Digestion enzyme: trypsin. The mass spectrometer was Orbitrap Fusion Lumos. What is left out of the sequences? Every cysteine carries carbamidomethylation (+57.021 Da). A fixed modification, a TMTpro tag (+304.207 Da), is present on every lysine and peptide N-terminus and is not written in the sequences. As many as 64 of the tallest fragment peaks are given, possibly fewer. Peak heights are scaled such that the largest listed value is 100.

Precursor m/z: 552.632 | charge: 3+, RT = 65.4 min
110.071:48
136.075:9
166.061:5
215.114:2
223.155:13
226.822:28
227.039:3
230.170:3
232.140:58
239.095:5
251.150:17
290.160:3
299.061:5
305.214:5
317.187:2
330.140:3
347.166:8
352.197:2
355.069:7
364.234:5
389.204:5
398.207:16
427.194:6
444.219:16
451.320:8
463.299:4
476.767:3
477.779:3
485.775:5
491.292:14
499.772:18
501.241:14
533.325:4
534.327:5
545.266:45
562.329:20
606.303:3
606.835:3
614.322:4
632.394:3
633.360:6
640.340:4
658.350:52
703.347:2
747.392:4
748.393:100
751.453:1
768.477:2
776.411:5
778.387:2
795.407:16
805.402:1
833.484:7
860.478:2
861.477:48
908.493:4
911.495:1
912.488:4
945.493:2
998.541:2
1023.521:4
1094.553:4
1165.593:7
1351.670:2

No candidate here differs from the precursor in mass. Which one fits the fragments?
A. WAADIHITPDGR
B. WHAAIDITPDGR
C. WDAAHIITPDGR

Candidate A.

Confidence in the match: 0.99
Peak annotations:
- y_2, 232.14
- y_3, 347.17
- y_4, 444.22
- y_5, 545.27
- y_6, 658.35
- y_7, 795.41
- y_7++, 398.21
- y_8, 908.49
- y_9, 1023.52
- y_10, 1094.55
- y_11, 1165.59
- b_1, 491.29
- b_2, 562.33
- b_3, 633.36
- b_4, 748.39
- b_5, 861.48
- b_6, 998.54
- b_6++, 499.77
- b_8++, 606.84
- y_2-NH3, 215.11
- y_3-NH3, 330.14
- y_4-NH3, 427.19
- y_6-H2O, 640.34
- y_7-NH3, 778.39
- y_7-H2O++, 389.20
- a_1, 463.30
- a_5, 833.48
- int IH-CO, 223.16
- int IH, 251.15
- int HIT, 352.20
- int IHI, 364.23
- immonium H, 110.07
- intact tag, 305.21